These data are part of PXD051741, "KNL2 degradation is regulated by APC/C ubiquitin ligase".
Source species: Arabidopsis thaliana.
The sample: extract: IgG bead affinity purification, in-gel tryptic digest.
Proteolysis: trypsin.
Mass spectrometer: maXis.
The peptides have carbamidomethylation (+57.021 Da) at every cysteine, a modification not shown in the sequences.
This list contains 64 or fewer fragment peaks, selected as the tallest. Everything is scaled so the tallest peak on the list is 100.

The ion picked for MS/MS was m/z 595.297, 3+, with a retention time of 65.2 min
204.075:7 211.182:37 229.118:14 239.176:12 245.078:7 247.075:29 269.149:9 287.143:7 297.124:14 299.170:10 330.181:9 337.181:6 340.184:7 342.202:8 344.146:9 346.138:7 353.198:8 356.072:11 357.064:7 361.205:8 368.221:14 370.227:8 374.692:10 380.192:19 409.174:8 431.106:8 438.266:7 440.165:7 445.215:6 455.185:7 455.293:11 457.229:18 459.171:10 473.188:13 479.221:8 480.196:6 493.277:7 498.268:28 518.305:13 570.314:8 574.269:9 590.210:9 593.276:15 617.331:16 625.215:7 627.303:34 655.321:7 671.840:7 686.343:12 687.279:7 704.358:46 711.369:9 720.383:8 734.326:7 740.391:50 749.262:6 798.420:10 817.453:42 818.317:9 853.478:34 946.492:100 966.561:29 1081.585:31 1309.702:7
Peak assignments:
m/z 740.391: y6
m/z 627.303: y5
m/z 853.478: y7
m/z 1081.585: y9
m/z 966.561: y8
m/z 247.075: b2
m/z 498.268: y4
m/z 380.192: internal-LEH
m/z 457.229: internal-VEDL
m/z 473.188: internal-EDLD
m/z 459.171: internal-DVED
m/z 711.369: y12-17^2
m/z 818.317: b7
m/z 590.210: b5
m/z 344.146: internal-DVE
m/z 361.205: y3
m/z 342.202: internal-LDL
m/z 493.277: internal-LLEH
m/z 346.138: b3
m/z 1309.702: y11
First choice: MDVEDLDLLLEHVDK
Certainty: almost certain
Mods: none
Calculated monoisotopic mass: 1782.8710 Da
Share of listed intensity explained: 39%
Backbone bonds with an ion: 11 of 14
From protein: 26S proteasome non-ATPase regulatory subunit 2 homolog A (RPN1A, Q9SIV2)
Protein positions: 204-218